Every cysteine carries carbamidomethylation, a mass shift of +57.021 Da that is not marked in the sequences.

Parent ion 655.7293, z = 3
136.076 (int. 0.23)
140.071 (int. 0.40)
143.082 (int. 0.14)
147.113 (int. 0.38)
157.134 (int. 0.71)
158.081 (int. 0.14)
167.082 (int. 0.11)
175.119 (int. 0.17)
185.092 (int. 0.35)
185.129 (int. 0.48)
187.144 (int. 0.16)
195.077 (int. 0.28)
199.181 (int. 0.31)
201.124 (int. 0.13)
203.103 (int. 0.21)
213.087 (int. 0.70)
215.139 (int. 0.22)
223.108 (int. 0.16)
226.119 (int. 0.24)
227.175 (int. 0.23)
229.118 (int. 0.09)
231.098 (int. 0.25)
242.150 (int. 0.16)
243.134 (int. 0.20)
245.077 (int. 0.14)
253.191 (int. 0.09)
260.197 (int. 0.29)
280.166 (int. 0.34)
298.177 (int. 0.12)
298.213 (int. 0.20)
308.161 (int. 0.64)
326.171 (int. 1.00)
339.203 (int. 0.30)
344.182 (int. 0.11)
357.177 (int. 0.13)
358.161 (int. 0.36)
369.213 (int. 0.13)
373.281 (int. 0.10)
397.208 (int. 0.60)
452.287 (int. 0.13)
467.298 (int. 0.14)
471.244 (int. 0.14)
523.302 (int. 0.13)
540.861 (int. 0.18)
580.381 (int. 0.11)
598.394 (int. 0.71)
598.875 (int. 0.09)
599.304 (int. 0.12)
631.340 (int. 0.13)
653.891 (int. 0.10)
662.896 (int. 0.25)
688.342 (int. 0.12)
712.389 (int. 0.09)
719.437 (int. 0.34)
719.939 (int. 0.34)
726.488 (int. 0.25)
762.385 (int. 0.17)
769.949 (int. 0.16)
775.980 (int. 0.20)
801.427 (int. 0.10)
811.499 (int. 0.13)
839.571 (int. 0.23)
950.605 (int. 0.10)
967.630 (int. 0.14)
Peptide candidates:
1. ETLALLEDLQLKPQIIK - secure, 99%
PTMs: none; Mass error: +5.2 ppm; Bonds covered: 13 of 16; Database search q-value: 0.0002; Protein match: Arsenate reductase (arsC, A0AAW4ATA6); Position in protein: 16-32; Observed mass: 1964.166 Da
Annotated peaks: [(147.113, "y1"), (260.197, "y2"), (373.281, "y3"), (187.144, "y3++"), (598.394, "y5"), (726.488, "y6"), (839.571, "y7"), (967.630, "y8"), (540.861, "y9++"), (662.896, "y11++"), (719.437, "y12++"), (775.980, "y13++"), (811.499, "y14++"), (231.098, "b2"), (344.182, "b3"), (950.605, "y8-NH3"), (653.891, "y11-H2O++"), (213.087, "b2-H2O"), (326.171, "b3-H2O"), (397.208, "b4-H2O"), (203.103, "a2"), (157.134, "int(LA-CO)"), (185.129, "int(LA)"), (199.181, "int(LL-CO)"), (201.124, "int(DL-CO)"), (215.139, "int(TL)"), (226.119, "int(PQ)"), (227.175, "int(LL)"), (229.118, "int(DL)"), (242.150, "int(LQ)"), (243.134, "int(LE)"), (245.077, "int(ED)"), (298.213, "int(LAL)"), (339.203, "int(PQI)"), (357.177, "int(DLQ)"), (358.161, "int(LED)"), (452.287, "int(PQII)"), (467.298, "int(QLKP)"), (471.244, "int(LLED)"), (719.939, "y12++ 13C")]

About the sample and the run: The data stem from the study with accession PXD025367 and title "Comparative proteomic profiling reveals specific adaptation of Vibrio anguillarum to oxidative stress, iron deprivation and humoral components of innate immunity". The origin of the sample is Vibrio anguillarum. Digested with trypsin. Instrument = Q Exactive; fragmentation = HCD.